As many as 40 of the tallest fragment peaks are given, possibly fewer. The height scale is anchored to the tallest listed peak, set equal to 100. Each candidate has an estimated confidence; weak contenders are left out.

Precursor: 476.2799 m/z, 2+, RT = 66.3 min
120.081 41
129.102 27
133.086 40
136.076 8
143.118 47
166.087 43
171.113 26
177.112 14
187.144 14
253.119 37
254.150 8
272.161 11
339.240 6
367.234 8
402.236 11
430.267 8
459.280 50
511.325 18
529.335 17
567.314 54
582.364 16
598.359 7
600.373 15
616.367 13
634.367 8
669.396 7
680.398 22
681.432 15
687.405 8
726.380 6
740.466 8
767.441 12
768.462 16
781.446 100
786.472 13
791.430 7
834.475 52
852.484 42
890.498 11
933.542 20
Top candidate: VATIKSVSF (confident)
Elemental formula: C44H74N10O13
Calculated mass: 950.5437 Da
Precursor error: +1.6 ppm
Explained intensity: 66%
Cleavages seen: 7 of 8
Species: Homo sapiens
Observed mass: 950.545 Da
Order not shown by the fragments: K5-S6
Peak identities: immonium F (120.08), a2+ (143.12), y1+ (166.09), b2+ (171.11), y2+ (253.12), b3-H2O+ (254.15), b3+ (272.16), b4-H2O+ (367.23), internal-KSVS (402.24), internal-TIKS (430.27), y5+ (567.31), b6-H2O+ (582.36), b6+ (600.37), y6+ (680.40), b7-H2O+ (681.43), b8-H2O+ (768.46), y7+ (781.45), b8+ (786.47), y8-H2O+ (834.48), y8+ (852.48)

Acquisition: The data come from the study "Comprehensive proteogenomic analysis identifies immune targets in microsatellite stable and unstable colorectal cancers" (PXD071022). Source organism: Homo sapiens. Sample conditions: material: primary tumor tissue (colon); clinical group: colorectal signet ring cell carcinoma; extract: HLA class I peptides (W6/32 immunoprecipitation). The peptides under study were measured in the absence of a protease digestion step. The peptides were measured on Orbitrap Ascend.